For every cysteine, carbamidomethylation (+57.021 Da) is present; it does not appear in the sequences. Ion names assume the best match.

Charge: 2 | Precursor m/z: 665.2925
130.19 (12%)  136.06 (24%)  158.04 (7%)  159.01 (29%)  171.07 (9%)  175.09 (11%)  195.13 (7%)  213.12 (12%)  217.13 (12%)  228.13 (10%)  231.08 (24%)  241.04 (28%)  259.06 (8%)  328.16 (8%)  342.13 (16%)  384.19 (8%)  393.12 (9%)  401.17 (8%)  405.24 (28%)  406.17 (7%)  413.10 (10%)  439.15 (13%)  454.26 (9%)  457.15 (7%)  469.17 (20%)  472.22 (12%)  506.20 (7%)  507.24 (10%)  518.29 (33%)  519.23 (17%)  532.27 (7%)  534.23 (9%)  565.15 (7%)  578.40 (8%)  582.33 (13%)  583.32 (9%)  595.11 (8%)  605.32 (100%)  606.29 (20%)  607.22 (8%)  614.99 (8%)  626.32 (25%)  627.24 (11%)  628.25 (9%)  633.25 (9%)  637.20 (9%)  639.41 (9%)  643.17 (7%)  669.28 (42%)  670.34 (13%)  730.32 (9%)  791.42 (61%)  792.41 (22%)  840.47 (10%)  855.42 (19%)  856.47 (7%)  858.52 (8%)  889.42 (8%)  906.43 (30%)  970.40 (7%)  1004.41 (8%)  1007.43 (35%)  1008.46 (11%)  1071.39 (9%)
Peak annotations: 158.04 = y1-NH3 | 159.01 = Imm-W | 175.09 = y1 | 231.08 = a2 | 241.04 = b2-H2O | 259.06 = b2 | 342.13 = b3-H2O | 457.15 = b4-H2O | 469.17 = y3 | 565.15 = y4-NH3 | 582.33 = y4 | 643.17 = b5-H2O | 669.28 = y5 | 670.34 = y5 13C | 730.32 = b6-H2O | 855.42 = y6 | 856.47 = y6 13C | 970.40 = y7 | 1071.39 = y8
Potential peptides:
1. EETDWSLFM(ox)R - firm, 99%
Mods: oxidation on M9
Chemical formula: C58H84N14O20S
Precursor error: -0.2 ppm
Matched intensity: 29%
Bond coverage: 7 of 9
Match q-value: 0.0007
Source protein: Peptide methionine sulfoxide reductase MsrB (msrB, Q10XE3)
Protein's organism: Trichodesmium erythraeum
Residues whose order the peaks leave open: F8-M9

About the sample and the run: Biological source: Trichodesmium erythraeum IMS101. Conditions of this sample: strain: IMS101. Peptides were generated by digestion with trypsin. The peptides were measured on Orbitrap Fusion. Expect fragment mass errors of up to 0.5 m/z.